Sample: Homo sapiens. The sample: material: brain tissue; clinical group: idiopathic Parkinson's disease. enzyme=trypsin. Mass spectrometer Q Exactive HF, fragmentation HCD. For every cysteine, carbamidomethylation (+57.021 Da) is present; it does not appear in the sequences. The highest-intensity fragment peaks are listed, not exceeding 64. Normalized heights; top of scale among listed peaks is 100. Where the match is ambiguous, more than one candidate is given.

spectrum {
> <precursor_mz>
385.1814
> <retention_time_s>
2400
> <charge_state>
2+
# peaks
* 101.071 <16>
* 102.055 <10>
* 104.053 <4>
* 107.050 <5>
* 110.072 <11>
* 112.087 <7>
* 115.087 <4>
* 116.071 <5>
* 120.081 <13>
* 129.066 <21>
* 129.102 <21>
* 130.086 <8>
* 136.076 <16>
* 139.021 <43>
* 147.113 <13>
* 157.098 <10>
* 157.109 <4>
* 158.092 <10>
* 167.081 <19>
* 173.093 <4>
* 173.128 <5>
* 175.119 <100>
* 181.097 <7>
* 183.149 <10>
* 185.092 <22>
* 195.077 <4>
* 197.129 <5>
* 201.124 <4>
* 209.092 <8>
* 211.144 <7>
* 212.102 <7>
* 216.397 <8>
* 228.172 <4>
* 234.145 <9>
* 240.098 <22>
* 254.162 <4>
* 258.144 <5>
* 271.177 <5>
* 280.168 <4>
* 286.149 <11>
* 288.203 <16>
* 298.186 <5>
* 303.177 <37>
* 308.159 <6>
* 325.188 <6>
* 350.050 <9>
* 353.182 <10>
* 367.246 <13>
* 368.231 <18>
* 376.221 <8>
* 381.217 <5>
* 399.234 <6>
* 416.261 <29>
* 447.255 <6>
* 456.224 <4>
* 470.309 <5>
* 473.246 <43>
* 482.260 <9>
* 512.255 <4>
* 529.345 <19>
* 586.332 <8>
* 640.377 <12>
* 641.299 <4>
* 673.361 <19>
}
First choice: GAEMFSK
Posterior probability: 90%
Modified residues: none
Molecular formula: C33H52N8O11S
Monoisotopic mass: 768.3476 Da
Precursor mass error: +0.8 ppm
Cleavages seen: 5 of 6
Protein match: DCC-interacting protein 13-beta (APPL2, Q8NEU8)
Protein's organism: Homo sapiens
Neutral mass: 768.348 Da
Residues the ladder does not order: G1-A2
Ions assigned: 101.071 [a_2]; 102.055 [immonium E]; 104.053 [immonium M]; 120.081 [immonium F]; 129.066 [b_2]; 129.102 [y_1-H2O]; 130.086 [y_1-NH3]; 147.113 [y_1]; 234.145 [y_2]; 240.098 [b_3-H2O]; 381.217 [y_3]; 512.255 [y_4]; 641.299 [y_5]